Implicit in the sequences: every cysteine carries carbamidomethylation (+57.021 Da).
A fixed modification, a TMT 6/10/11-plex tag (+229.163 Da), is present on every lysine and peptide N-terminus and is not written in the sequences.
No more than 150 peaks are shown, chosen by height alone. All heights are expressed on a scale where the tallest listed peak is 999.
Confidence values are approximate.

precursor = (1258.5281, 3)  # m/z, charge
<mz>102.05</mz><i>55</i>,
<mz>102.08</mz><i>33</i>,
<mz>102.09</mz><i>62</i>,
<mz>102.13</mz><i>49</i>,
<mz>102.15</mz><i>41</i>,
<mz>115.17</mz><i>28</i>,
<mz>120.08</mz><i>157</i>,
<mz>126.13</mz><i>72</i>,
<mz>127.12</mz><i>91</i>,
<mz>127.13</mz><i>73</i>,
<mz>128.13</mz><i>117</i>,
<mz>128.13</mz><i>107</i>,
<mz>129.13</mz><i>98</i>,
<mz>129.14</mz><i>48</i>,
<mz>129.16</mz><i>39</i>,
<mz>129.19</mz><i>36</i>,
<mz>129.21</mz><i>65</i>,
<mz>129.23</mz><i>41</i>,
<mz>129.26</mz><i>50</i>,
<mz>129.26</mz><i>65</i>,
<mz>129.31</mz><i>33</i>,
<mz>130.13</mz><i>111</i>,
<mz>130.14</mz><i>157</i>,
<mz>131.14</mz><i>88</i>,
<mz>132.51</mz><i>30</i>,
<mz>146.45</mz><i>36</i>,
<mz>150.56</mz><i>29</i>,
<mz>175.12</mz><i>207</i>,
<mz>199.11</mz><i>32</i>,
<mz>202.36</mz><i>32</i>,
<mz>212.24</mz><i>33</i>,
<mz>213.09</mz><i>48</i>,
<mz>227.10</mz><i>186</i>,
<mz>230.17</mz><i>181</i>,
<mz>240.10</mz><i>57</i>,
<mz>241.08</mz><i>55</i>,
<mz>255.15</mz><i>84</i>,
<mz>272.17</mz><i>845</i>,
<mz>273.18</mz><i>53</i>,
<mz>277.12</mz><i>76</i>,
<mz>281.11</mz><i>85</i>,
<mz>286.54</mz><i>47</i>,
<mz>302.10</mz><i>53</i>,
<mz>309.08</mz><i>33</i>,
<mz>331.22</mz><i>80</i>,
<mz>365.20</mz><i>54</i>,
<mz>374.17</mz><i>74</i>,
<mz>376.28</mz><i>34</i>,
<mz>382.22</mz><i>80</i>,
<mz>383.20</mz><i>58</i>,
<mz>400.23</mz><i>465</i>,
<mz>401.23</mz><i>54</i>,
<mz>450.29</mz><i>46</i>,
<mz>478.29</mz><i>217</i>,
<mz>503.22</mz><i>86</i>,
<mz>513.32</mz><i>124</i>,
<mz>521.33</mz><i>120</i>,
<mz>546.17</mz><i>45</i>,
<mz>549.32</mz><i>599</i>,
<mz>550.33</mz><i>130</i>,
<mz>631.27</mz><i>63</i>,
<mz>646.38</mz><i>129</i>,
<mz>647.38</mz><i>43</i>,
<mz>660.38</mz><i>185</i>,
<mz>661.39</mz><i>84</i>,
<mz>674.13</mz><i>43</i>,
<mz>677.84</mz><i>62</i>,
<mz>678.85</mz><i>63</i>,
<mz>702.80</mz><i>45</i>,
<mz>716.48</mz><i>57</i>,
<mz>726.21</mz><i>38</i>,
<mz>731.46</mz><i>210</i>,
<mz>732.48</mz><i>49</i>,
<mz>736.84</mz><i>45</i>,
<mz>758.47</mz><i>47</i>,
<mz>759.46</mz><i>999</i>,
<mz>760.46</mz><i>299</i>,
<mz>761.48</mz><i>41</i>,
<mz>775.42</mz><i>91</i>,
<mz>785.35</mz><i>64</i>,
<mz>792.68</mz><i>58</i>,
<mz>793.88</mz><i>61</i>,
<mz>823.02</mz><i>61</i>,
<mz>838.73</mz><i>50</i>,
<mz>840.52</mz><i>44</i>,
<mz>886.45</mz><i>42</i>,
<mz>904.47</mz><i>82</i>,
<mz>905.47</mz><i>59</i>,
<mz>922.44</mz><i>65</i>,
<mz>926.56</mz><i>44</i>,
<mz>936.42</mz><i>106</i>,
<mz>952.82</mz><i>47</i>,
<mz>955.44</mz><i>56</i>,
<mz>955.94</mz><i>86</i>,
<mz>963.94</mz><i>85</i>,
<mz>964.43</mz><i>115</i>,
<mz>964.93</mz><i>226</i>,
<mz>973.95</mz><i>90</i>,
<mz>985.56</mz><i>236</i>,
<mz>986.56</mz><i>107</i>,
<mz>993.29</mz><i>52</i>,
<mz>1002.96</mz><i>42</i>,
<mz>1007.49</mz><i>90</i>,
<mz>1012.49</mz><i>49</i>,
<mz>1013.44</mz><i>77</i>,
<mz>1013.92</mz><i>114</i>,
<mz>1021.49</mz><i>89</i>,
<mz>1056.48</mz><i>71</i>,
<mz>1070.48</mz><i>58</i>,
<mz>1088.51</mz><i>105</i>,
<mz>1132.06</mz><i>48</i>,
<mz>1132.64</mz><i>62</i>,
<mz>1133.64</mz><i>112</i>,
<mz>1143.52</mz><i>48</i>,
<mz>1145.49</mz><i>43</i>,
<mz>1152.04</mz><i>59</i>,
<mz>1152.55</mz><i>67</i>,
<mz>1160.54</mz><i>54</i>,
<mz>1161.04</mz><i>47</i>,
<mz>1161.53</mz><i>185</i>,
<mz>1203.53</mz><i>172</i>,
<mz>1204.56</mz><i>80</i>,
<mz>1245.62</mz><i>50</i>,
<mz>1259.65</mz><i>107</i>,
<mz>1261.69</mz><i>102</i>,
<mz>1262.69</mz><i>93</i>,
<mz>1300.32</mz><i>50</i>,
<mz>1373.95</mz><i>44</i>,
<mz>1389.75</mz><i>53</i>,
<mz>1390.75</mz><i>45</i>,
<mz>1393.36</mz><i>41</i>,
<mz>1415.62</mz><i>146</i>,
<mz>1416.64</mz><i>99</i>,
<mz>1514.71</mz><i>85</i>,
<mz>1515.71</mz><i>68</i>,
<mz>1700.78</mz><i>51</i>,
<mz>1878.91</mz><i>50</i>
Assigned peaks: 175.12 [y1 +R]; 272.17 [y2 +P]; 400.23 [y3 +Q]; 513.32 [y4 +I]; 660.38 [y5 +F]; 775.42 [y6 +D]; 331.22 [b1 +T]; 478.29 [b2 +F]; 549.32 [b3 +A]; 646.38 [b4 +P]; 759.46 [b5 +L]; 985.56 [b7 +PE]; 255.15 [y2-NH3]; 382.22 [y3-H2O]; 383.20 [y3-NH3]; 886.45 [y7-H2O]; 1088.51 [y9-H3PO4]; 1203.53 [y10-H3PO4]; 450.29 [a2]; 521.33 [a3]; 731.46 [a5]; 199.11 [internal PE-CO]; 227.10 [internal PE]; 277.12 [internal EF]; 302.10 [internal DGE]; 374.17 [internal PEF]; 503.22 [internal PEFE]; 631.27 [internal PEFEQ]; 102.05 [imm E]; 120.08 [imm F]; 230.17 [tag ion]; 126.13 [reporter]; 127.12 [reporter]; 127.13 [reporter]; 128.13 [reporter]; 128.13 [reporter]; 129.13 [reporter]; 129.14 [reporter]; 130.13 [reporter]; 130.14 [reporter]; 131.14 [reporter]; 273.18 [y2 iso1]; 401.23 [y3 iso1]; 550.33 [b3 iso1]; 647.38 [b4 iso1]; 661.39 [y5 iso1]; 760.46 [b5 iso1]; 986.56 [b7 iso1]
Leading candidate: TFAPLPEFEQEEDDGEVT[+79.9663]EDS[+79.9663]DEDFIQPR [very strong, 99%]
Molecular formula: C154[13C]4H232N35[15N]O67P2 | Calculated monoisotopic mass: 3772.5433 Da | Precursor mass error: +5.1 ppm | Share of listed intensity explained: 58% | Bond coverage: 12 of 28 | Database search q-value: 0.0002 | From protein: Tripartite motif-containing 33 (Trim33, A0ABK0M0K4) | Position in protein: 1102-1130 | Organism: Rattus norvegicus | Observed mass: 3772.562 Da

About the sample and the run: Source species: Rattus norvegicus. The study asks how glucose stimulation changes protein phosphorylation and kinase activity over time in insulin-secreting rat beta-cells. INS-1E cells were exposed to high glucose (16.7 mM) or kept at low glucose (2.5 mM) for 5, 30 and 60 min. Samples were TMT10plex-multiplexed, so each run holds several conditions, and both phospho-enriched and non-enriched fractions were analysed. Sample details: strain: INS-1E; material: cell lysate; medium: Krebs-Ringer bicarbonate HEPES buffer; extract: TiO2 phosphopeptide-enriched; multiplexed conditions: high glucose 16.7 mM and low glucose 2.5 mM at 5, 30 and 60 min. Digestion enzyme: trypsin. The mass spectrometer used for acquisition was LTQ Orbitrap Elite.